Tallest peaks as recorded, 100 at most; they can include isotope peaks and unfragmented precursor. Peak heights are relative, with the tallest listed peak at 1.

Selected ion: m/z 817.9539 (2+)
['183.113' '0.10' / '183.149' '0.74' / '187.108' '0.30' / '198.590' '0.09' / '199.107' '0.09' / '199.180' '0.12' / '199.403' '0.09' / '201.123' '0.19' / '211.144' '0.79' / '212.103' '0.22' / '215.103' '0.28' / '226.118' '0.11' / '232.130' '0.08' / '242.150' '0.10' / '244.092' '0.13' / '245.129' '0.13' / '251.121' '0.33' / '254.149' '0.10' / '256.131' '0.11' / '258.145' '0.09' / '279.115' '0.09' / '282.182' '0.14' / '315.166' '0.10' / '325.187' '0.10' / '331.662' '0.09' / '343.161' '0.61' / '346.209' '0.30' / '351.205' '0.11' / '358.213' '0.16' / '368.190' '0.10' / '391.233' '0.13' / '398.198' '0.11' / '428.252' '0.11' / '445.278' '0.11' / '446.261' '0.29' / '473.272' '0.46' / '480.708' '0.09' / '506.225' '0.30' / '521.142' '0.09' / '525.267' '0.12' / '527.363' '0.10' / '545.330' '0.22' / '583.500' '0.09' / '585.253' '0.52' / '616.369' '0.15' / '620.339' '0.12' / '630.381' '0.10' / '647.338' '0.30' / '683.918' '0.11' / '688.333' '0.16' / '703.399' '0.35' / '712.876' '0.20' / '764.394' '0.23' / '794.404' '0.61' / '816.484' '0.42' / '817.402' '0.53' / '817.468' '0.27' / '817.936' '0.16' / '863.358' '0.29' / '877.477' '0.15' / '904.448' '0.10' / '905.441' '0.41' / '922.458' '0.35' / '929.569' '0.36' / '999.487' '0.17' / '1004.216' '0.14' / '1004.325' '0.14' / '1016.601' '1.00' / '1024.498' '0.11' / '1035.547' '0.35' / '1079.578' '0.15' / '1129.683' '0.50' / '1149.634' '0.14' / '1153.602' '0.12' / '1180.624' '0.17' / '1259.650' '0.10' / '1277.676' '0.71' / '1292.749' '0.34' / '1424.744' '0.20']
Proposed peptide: DVQYLSILSAVGLEK
Posterior probability: 0.99
Mods: none
Molecular formula: C74H123N17O24
Calculated monoisotopic mass: 1633.8927 Da
Cleavages seen: 9 of 14
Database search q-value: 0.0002
Organism: Saccharomyces cerevisiae
Precursor neutral mass: 1633.893 Da
Residues whose order the peaks leave open: D1-V2, G12-K15
Labelled peaks: 187.108 a2 | 215.103 b2 | 258.145 y2-H2O | 315.166 a3 | 343.161 b3 | 428.252 y4-H2O | 446.261 y4 | 506.225 b4 | 545.330 y5 | 616.369 y6 | 688.333 b6-H2O | 703.399 y7 | 929.569 y9 | 1016.601 y10 | 1129.683 y11 | 1292.749 y12

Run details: Taxonomy: Saccharomyces cerevisiae. Sample details: material: affinity pull-down eluate. Protease for the digest: trypsin. Instrument = Orbitrap Fusion Lumos. Where isotope peaks gave a fragment's charge, it was converted to its singly charged m/z.